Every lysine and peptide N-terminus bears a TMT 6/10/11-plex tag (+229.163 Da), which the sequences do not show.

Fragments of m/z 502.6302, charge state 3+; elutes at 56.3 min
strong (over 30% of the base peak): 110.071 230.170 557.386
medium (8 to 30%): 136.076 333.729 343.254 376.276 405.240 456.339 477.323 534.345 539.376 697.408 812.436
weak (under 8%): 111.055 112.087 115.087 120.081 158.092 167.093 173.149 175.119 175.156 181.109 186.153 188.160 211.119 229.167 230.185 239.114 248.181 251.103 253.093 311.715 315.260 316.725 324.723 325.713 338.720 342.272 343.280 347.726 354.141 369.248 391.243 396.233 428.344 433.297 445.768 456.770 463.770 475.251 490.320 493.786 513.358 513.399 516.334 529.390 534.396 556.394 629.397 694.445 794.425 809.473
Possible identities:
1. ILTHDYGTK, probability 0.99
Modifications: only the fixed ones
Molecular formula: C63[13C]8H114N14[15N]2O19
Calculated mass: 1504.8655 Da
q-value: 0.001
Protein: Helicase-like transcription factor (HLTF, Q14527)
Location: 533-541
Organism: Homo sapiens
Specificity: one end was not made by the enzyme
Order not fixed by the main ion series: none
Explained peaks: 110.071 is immonium H, 557.386 is b3, 230.170 is intact tag, 534.345 is y3, 456.339 is b2, 405.240 is b5^2+, 343.254 is b1, 697.408 is y4, 376.276 is y1, 539.376 is b3-H2O, 136.076 is immonium Y, 477.323 is y2, 812.436 is y5, 253.093 is int. HD, 315.260 is a1, 347.726 is b4^2+, 529.390 is a3, 809.473 is b5, 428.344 is a2, 338.720 is b4-H2O^2+, 354.141 is int. THD, 794.425 is y5-H2O, 211.119 is int. TH-CO, 516.334 is y3-H2O, 694.445 is b4, 239.114 is int. TH, 396.233 is b5-H2O^2+, 475.251 is y6^2+

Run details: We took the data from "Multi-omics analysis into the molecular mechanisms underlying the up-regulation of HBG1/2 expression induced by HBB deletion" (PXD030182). Material from Homo sapiens was analysed. The peptides come from proteins digested with trypsin. Instrument: LTQ Orbitrap (fragmentation by HCD).